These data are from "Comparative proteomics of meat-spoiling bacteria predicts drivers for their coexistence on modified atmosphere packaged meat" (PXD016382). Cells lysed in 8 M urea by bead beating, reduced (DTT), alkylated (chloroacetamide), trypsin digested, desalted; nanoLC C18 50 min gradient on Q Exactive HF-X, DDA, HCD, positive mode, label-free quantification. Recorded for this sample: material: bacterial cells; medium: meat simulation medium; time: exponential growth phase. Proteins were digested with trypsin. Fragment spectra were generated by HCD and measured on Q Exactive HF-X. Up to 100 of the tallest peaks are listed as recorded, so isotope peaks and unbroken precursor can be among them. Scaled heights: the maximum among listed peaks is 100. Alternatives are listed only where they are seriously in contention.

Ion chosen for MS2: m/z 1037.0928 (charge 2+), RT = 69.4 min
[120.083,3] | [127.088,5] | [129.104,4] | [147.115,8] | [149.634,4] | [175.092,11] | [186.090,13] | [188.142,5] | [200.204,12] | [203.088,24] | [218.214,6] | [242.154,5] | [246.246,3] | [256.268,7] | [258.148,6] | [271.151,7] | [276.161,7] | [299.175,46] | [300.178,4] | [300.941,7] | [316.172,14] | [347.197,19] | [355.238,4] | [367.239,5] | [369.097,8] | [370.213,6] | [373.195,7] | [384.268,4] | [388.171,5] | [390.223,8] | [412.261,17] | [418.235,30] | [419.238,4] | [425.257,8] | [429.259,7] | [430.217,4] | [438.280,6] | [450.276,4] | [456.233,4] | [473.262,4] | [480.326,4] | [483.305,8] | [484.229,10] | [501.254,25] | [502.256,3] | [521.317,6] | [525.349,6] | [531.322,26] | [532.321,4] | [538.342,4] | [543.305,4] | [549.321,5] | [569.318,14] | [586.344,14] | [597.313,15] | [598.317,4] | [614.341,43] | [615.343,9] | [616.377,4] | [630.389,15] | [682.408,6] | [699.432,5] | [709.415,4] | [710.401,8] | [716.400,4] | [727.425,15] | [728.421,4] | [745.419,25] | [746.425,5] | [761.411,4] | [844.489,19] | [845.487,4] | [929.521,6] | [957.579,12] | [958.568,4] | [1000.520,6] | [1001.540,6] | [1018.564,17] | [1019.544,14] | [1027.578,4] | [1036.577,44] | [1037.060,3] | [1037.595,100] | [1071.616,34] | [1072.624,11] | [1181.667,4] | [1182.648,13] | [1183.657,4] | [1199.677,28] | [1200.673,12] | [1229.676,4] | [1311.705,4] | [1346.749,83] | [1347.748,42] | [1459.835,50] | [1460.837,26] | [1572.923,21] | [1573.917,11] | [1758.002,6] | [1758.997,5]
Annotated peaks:
| m/z | ion |
|---|---|
| 147.115 | y(1) +K |
| 276.161 | y(2) +E |
| 347.197 | y(3) +A |
| 418.235 | y(4) +A |
| 531.322 | y(5) +L |
| 630.389 | y(6) +V |
| 745.419 | y(7) +D |
| 844.489 | y(8) +V |
| 957.579 | y(9) +L |
| 1071.616 | y(10) +N |
| 1199.677 | y(11) +Q |
| 1346.749 | y(12) +F |
| 1459.835 | y(13) +I |
| 1572.923 | y(14) +L |
| 1758.002 | y(16) +GQ |
| 203.088 | b(2) +AM |
| 316.172 | b(3) +I |
| 373.195 | b(4) +G |
| 501.254 | b(5) +Q |
| 614.341 | b(6) +L |
| 727.425 | b(7) +I |
| 1229.676 | b(11) |
| 129.104 | y(1)-H2O |
| 258.148 | y(2)-H2O |
| 1181.667 | y(11)-H2O |
| 1182.648 | y(11)-NH3 |
| 484.229 | b(5)-NH3 |
| 597.313 | b(6)-NH3 |
| 709.415 | b(7)-H2O |
| 710.401 | b(7)-NH3 |
| 175.092 | a(2) |
| 473.262 | a(5) |
| 586.344 | a(6) |
| 699.432 | a(7) |
| 186.090 | int(GQ) |
| 242.154 | int(QL) |
| 299.175 | int(IGQ) |
| 355.238 | int(QLI) |
| 412.261 | int(IGQL) |
| 430.217 | int(MIGQ) |
| 120.083 | imm F |
| 300.178 | int(IGQ) isotope |
| 419.238 | y(4) isotope |
| 502.256 | b(5) isotope |
| 532.321 | y(5) isotope |
| 598.317 | b(6)-NH3 isotope |
| 615.343 | b(6) isotope |
| 746.425 | y(7) isotope |
| 845.487 | y(8) isotope |
| 1072.624 | y(10) isotope |
| 1183.657 | y(11)-NH3 isotope |
| 1200.673 | y(11) isotope |
| 1347.748 | y(12) isotope |
| 1460.837 | y(13) isotope |
| 1573.917 | y(14) isotope |
| 1758.997 | y(16) isotope |
Likeliest peptide: AMIGQLIFQNLVDVLAAEK [99%]
Formula: C94H157N23O27S
Calculated mass: 2072.1340 Da
Intensity explained: 68%
Protein: 3-hydroxy-3-methylglutaryl coenzyme A reductase (RAK27_11090, A0AAW9K3U0)
Location: 109-127
Protein's organism: Carnobacterium maltaromaticum
Neutral mass: 2072.171 Da
Order not fixed by the main ion series: A1-M2